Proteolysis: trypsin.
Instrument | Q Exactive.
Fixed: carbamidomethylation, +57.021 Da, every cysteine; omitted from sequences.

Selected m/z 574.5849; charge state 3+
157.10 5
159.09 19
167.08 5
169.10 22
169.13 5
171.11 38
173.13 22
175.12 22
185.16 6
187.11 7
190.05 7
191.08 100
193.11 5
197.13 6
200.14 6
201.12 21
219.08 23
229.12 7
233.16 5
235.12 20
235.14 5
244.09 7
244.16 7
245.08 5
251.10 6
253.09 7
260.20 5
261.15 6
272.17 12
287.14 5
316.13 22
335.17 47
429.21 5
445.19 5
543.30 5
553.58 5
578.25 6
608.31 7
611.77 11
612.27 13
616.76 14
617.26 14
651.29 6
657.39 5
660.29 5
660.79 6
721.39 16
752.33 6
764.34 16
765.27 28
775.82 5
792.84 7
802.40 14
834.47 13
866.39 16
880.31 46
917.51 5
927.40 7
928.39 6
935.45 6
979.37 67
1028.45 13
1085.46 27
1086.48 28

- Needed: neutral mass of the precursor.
  Evaluating 3 × (m/z − 1.00728) gives 1720.733 Da.

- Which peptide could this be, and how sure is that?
  * M[Oxidation]APSPHGTYWQDGMK (0.99)

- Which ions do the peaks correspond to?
  191.08 a2
335.17 y3
1086.48 y9 isotope
1085.46 y9
219.08 b2
316.13 b3
159.09 imm(W)
764.34 y6
1028.45 y8
612.27 y10++ isotope
611.77 y10++
927.40 y7
660.79 y11++ isotope
578.25 y5
651.29 y11-H2O++
752.33 y13++
660.29 y11++

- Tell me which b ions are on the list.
  b2 and b3.

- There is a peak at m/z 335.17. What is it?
  Ion y3 is the peak at m/z 335.17: the last 3 residues (GMK), charge 1+.